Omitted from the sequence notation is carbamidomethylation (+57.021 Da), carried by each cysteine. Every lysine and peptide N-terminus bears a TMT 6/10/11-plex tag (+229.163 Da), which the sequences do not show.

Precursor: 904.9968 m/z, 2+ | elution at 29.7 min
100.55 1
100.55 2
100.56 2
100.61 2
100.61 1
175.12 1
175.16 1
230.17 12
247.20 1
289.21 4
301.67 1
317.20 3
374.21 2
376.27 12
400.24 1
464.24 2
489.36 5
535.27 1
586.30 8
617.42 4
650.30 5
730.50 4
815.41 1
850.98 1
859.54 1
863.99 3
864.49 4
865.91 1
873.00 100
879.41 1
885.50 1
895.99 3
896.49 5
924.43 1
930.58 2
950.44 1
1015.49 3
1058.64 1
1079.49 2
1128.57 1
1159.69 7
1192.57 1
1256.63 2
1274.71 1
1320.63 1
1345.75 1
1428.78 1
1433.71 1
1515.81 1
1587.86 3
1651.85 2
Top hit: SM(ox)ADTQAELQLK, firm
Formula: C71[13C]8H135N17[15N]2O26S; Mass error: +1.9 ppm; Matched intensity: 85%; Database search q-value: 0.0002; Neutral mass: 1807.979 Da; Stretches of unproven order: none
Labelled peaks: {"230.17": "intact tag", "289.21": "a_1", "317.20": "b_1", "376.27": "y_1", "400.24": "b_2-CH4SO", "464.24": "b_2", "489.36": "y_2", "535.27": "b_3", "586.30": "b_4-CH4SO", "617.42": "y_3", "650.30": "b_4", "730.50": "y_4", "815.41": "b_6-CH4SO", "859.54": "y_5", "873.00": "parent-CH4SO 2+", "879.41": "b_6", "895.99": "parent-H2O 2+", "896.49": "parent-NH3 2+", "930.58": "y_6", "950.44": "b_7", "1015.49": "b_8-CH4SO", "1058.64": "y_7", "1079.49": "b_8", "1128.57": "b_9-CH4SO", "1159.69": "y_8", "1192.57": "b_9", "1256.63": "b_10-CH4SO", "1274.71": "y_9", "1320.63": "b_10", "1345.75": "y_10", "1433.71": "b_11"}

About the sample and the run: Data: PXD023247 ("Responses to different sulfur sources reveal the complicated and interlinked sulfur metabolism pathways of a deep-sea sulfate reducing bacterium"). Organism(s): Oceanidesulfovibrio marinus. Recorded for this sample: run type: fraction series; strain: CS1; material: cells. Protease for the digest: trypsin. Peptides were fragmented with HCD and the spectra were recorded on Q Exactive Plus.